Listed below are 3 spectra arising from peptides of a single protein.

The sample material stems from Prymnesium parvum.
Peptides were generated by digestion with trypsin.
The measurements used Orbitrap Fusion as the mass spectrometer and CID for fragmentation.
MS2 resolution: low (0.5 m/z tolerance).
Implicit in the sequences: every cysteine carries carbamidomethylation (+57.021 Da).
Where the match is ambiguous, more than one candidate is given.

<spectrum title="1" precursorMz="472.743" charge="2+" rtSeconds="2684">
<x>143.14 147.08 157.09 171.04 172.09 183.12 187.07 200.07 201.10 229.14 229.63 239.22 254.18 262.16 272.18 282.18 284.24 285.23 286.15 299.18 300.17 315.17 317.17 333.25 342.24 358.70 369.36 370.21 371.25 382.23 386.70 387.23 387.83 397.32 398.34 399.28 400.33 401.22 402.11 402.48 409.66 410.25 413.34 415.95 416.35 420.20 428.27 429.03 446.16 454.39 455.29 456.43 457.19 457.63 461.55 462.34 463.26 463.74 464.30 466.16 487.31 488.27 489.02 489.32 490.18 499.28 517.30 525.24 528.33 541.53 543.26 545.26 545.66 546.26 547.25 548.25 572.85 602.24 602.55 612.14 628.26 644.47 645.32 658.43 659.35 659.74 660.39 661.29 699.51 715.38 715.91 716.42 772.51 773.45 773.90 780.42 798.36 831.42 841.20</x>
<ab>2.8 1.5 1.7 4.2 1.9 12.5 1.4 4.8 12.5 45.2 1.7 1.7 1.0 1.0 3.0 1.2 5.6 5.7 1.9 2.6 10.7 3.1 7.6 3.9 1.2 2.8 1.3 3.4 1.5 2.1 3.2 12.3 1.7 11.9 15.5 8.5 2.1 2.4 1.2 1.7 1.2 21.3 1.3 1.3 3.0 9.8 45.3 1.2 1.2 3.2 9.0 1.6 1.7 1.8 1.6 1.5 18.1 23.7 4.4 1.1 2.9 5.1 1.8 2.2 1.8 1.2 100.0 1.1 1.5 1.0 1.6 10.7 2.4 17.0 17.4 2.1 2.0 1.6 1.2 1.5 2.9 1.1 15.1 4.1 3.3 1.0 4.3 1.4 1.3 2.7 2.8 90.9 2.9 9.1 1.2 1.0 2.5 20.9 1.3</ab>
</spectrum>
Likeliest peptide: LDAQPSWK
Confidence: very strong
Peak identities:
m/z 201.10: a2
m/z 229.14: b2
m/z 272.18: a3
m/z 300.17: b3
m/z 315.17: y2-H2O
m/z 333.25: y2
m/z 358.70: y6^2
m/z 410.25: b4-H2O
m/z 416.35: y7^2
m/z 420.20: y3
m/z 428.27: b4
m/z 463.74: precursor-H2O^2
m/z 517.30: y4
m/z 628.26: y5-NH3
m/z 645.32: y5
m/z 716.42: y6
m/z 798.36: b7
m/z 831.42: y7

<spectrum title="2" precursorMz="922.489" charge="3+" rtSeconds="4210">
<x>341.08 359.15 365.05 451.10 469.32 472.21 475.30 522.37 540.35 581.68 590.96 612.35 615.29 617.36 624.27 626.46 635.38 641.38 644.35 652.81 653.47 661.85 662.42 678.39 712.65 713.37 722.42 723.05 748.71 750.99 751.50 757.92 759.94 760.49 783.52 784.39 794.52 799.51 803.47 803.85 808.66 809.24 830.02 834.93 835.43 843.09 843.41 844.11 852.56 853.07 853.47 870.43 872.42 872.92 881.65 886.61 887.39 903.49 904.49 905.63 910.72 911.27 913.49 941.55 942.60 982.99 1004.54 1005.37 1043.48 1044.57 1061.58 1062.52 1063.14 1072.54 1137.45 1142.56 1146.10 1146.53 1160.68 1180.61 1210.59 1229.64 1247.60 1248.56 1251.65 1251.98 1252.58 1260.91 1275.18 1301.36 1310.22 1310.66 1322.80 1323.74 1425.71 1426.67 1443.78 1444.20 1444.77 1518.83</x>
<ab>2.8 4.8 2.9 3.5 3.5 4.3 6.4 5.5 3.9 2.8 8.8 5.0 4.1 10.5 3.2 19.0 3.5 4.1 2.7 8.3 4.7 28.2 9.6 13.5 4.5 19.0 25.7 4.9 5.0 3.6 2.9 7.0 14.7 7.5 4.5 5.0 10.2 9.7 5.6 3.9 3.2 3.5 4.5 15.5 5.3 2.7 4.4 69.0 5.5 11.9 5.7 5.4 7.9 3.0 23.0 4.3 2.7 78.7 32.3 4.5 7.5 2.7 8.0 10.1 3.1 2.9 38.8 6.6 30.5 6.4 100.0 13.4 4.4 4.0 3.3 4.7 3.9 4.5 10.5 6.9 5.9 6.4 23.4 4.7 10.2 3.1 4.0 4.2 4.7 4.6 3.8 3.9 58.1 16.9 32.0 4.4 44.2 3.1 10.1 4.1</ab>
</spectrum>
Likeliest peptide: KGVVASVAASAPAAAAPVSVGTPTTEEQAK
Confidence: very strong
Peak identities:
m/z 475.30: y4
m/z 590.96: b14^2
m/z 617.36: b15-H2O^2
m/z 626.46: b15^2
m/z 641.38: b7
m/z 661.85: b16^2
m/z 722.42: y14^2
m/z 757.92: y15^2
m/z 759.94: b18^2
m/z 783.52: b9
m/z 794.52: b19-H2O^2
m/z 803.47: b19^2
m/z 844.11: b20-H2O^2
m/z 852.56: b10-H2O
m/z 853.07: b20^2
m/z 881.65: b21^2
m/z 903.49: y8
m/z 904.49: y8 13C
m/z 941.55: b11
m/z 942.60: b11 13C
m/z 1004.54: y9
m/z 1005.37: y9 13C
m/z 1061.58: y10
m/z 1062.52: y10 13C
m/z 1063.14: y23^2
m/z 1160.68: y11
m/z 1180.61: b14
m/z 1229.64: y12-H2O
m/z 1247.60: y12
m/z 1248.56: y12 13C
m/z 1251.65: b15
m/z 1322.80: b16
m/z 1323.74: b16 13C
m/z 1443.78: y14
m/z 1518.83: b18

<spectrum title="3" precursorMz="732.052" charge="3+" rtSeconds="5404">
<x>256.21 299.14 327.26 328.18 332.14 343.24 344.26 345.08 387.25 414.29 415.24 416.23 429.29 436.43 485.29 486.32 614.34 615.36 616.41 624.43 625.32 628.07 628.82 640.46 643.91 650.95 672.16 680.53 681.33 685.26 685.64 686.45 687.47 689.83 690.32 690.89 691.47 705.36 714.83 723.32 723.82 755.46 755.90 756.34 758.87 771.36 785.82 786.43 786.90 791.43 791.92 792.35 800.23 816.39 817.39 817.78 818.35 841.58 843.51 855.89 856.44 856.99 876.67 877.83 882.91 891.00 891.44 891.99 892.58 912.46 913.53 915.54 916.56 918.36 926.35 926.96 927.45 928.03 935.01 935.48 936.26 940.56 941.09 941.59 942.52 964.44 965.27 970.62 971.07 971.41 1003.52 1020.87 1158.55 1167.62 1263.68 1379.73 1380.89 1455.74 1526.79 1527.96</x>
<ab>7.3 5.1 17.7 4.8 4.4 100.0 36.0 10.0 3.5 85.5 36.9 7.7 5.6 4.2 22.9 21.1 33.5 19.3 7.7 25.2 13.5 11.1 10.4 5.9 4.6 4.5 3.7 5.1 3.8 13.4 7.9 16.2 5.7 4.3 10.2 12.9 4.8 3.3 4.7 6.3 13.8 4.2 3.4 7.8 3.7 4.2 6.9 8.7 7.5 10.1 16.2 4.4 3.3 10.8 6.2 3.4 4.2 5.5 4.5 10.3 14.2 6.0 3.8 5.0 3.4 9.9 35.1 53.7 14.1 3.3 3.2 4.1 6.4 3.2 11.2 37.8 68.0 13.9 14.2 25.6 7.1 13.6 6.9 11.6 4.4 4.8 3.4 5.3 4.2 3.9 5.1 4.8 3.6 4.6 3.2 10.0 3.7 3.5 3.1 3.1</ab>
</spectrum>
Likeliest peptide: GVVAPTVTSQPELVMAEAAPAR
Confidence: very strong
Peak identities:
m/z 256.21: b3
m/z 327.26: b4
m/z 343.24: y3
m/z 414.29: y4
m/z 485.29: y5
m/z 614.34: y6
m/z 624.43: b7
m/z 625.32: b7 13C
m/z 628.07: y12^2
m/z 640.46: b13^2
m/z 685.26: y7
m/z 690.32: b14^2
m/z 755.46: b15^2
m/z 816.39: y8
m/z 817.39: y8 13C
m/z 855.89: b17^2
m/z 891.44: b18^2
m/z 915.54: y9
m/z 926.96: b19^2
m/z 940.56: b10

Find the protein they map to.
Uncharacterized protein (AB1Y20_006773, A0AB34IZA0).

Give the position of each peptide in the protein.
LDAQPSWK (90-97), KGVVASVAASAPAAAAPVSVGTPTTEEQAK (98-127), GVVAPTVTSQPELVMAEAAPAR (298-319).

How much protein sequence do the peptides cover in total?
60 of 335 residues (18%).